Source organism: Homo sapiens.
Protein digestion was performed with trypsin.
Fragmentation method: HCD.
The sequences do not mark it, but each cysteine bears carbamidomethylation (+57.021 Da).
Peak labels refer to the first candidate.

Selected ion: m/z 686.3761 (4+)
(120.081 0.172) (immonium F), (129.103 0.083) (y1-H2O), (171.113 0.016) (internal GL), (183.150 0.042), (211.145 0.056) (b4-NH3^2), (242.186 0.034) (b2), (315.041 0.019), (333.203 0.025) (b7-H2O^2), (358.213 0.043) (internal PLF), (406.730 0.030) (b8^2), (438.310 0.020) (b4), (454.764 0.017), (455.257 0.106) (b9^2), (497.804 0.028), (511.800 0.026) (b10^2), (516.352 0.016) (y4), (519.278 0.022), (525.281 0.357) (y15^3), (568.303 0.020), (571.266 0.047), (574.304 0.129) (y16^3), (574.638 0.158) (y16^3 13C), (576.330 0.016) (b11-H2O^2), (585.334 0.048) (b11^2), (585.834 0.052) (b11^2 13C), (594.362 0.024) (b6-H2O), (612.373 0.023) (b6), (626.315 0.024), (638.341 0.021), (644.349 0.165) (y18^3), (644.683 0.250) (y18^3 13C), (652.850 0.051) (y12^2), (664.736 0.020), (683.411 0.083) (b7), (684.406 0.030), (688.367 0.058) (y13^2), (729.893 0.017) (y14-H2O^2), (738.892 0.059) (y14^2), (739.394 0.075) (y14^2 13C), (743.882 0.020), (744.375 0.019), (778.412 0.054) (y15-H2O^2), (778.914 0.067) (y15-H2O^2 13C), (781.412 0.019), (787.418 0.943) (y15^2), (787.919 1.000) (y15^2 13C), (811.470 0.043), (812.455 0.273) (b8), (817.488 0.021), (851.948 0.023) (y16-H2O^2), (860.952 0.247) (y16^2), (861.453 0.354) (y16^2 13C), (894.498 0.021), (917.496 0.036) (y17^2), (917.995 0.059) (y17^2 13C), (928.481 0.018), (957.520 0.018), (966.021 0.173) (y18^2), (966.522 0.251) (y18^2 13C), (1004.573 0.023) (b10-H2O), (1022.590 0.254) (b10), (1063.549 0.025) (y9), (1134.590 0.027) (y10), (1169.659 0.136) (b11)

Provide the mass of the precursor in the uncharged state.
Result 2741.475 Da; calc: (m/z − 1.00728) × 4.

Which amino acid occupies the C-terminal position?
Lysine, symbol K.

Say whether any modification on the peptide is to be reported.
Yes, it bears deamidation on Q8.

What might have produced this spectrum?
KLPVSSAQ[+0.9840]PLFPTAGLADMTAELQKK
Confidence: very high, 99%

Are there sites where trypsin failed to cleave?
Missed cleavages: 2; C-terminal to K1 and K25.